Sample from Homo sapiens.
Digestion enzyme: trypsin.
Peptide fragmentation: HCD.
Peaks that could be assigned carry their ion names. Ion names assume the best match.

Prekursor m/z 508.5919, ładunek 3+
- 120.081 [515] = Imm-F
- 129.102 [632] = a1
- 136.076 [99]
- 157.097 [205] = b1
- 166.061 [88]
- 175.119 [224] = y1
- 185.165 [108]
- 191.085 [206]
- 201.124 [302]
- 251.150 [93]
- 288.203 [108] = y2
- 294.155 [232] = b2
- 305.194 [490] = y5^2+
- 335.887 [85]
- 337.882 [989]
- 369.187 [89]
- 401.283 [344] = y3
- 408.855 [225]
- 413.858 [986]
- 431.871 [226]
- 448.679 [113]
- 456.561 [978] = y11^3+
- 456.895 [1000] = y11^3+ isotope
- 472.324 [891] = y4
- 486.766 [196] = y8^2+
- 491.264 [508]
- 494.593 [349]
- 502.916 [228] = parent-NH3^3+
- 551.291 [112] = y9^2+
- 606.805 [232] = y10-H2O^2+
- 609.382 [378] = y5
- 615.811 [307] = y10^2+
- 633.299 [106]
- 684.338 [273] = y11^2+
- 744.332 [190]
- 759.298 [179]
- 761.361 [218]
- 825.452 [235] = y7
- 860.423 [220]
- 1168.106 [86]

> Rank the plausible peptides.
- (+43.01)-IHEEFSEHALLR | very strong, 99%